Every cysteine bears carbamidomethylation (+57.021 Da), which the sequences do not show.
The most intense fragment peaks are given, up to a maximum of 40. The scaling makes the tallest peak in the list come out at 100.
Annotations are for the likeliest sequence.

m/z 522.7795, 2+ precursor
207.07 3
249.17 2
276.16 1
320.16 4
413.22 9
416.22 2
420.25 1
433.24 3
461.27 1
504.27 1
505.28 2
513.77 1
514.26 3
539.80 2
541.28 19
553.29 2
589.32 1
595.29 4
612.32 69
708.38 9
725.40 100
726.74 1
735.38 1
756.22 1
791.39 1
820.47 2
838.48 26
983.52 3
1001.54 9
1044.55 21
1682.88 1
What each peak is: b1 (207.07), y2 (276.16), b2 (320.16), y3 (413.22), b3 (433.24), b4 (504.27), parent-H2O++ (513.77), parent-NH3++ (514.26), y4 (541.28), y5-NH3 (595.29), y5 (612.32), y6-NH3 (708.38), y6 (725.40), y7-H2O (820.47), y7 (838.48), parent (1044.55)
Top hit: [+43.0058]-YILAQHTR (0.85)
Modifications: carbamylation on the N-terminus
Theoretical neutral mass: 1043.5512 Da
Precursor error: -6.5 ppm
Bonds covered: 6 of 7
Taxon: Periconia digitata
Precursor neutral mass: 1043.544 Da
Stretches of unproven order: T7-R8

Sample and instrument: Sampled organism(s): Periconia digitata. Sample details: strain: Y3 (CNCM I-4278); material: mycelium. Proteins were proteolysed with trypsin. Instrument of acquisition: timsTOF Pro.